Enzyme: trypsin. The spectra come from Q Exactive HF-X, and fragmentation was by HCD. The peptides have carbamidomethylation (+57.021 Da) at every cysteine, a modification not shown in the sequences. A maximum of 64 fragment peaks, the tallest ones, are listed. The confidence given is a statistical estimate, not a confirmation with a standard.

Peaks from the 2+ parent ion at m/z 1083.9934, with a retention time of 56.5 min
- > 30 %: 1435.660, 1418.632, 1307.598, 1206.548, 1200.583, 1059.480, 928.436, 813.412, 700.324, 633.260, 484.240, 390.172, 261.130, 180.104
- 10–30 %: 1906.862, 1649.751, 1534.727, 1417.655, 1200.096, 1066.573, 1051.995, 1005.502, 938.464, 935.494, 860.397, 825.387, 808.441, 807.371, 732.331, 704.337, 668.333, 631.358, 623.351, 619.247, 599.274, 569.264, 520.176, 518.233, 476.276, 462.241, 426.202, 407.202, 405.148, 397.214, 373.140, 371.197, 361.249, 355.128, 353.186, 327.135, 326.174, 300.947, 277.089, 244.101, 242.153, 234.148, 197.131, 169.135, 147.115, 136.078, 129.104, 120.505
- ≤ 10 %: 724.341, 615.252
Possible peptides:
1. IM(+15.99)EQDVQTFMDLTDSYSK (99%)
Chemical formula: C92H143N21O35S2
Calculated mass: 2165.9497 Da
Mass error: +10.4 ppm
Intensity explained: 65%
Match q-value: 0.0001
Protein match: M3 family oligoendopeptidase (RAK27_06750, A0AAW9JS55)
Location: 586-603
Residues the ladder does not order: I1-M2, D14-S15
Peak labels:
ion	m/z
y1-H2O	129.104
immonium Y	136.078
y1	147.115
b2-CH4SO	197.131
y2	234.148
b2	261.130
internal M(+15.99)E	277.089
b3-CH4SO	326.174
internal EQD-H2O	355.128
internal EQD	373.140
b3	390.172
y3	397.214
internal M(+15.99)EQ	405.148
b4	518.233
internal M(+15.99)EQD	520.176
b5-CH4SO	569.264
y5	599.274
b5-H2O	615.252
b5	633.260
b6-CH4SO	668.333
y6	700.324
a6	704.337
b6	732.331
y7	813.412
y14++	825.387
b7	860.397
y8	928.436
precursor-CH4SO++	1051.995
y9	1059.480
y10	1206.548
y11	1307.598
y12-H2O	1417.655
y12-NH3	1418.632
y12	1435.660
y13	1534.727
y14	1649.751
y16	1906.862